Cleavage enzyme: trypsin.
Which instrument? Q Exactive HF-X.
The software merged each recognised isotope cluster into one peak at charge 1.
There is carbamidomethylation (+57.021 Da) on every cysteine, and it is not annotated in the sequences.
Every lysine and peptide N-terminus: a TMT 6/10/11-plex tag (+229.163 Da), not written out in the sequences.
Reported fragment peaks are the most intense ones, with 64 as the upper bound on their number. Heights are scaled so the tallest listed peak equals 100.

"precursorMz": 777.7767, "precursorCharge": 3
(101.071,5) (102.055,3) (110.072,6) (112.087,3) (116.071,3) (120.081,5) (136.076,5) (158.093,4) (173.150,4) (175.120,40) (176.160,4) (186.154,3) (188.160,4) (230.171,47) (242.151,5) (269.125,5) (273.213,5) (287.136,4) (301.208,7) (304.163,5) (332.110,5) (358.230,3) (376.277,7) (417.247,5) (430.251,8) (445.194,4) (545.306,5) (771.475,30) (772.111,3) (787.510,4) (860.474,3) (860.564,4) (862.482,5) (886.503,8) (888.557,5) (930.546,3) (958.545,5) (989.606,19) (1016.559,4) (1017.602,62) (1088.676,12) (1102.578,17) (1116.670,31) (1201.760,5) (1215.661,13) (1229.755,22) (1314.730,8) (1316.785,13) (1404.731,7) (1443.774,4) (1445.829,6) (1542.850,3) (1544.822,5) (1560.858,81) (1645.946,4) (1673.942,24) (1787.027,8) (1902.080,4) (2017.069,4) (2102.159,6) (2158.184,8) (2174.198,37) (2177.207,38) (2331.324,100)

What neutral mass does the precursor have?
Taking the proton mass 1.00728 off the m/z and then multiplying by 3 gives 2330.308 Da.

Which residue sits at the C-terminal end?
It is arginine (R).

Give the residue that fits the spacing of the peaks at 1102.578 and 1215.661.
Here the gap is 113.083, a match for leucine or isoleucine (L/I) with its residue mass of 113.084.

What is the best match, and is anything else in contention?
AEKTEVLSEDLLQIER [0.99]

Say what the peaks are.
imm(Q) = 101.07, imm(E) = 102.06, imm(R-NH3) = 112.09, y1-NH3 = 158.09, y1 = 175.12, whole tag = 230.17, int. LQ = 242.15, a1 = 273.21, y2-NH3 = 287.14, b1 = 301.21, y2 = 304.16, int. SED = 332.11, y3 = 417.25, b2 = 430.25, int. LSED = 445.19, y4 = 545.31, y6 = 771.48, p-NH3+++ = 772.11, b3 = 787.51, a4 = 860.56, y7 = 886.50, b4 = 888.56, a5 = 989.61, b5 = 1017.60, a6 = 1088.68, y9 = 1102.58, b6 = 1116.67, a7 = 1201.76, y10 = 1215.66, b7 = 1229.76, y11 = 1314.73, b8 = 1316.79, y12 = 1443.77, b9 = 1445.83, b10-H2O = 1542.85, y13 = 1544.82, b10 = 1560.86, a11 = 1645.95, b11 = 1673.94, b12 = 1787.03, y14 = 1902.08, p = 2331.32

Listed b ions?
b1, b2, b3, b4, b5, b6, b7, b8, b9, b10, b11 and b12.

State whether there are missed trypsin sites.
Yes, 1; the enzyme did not cut after K3.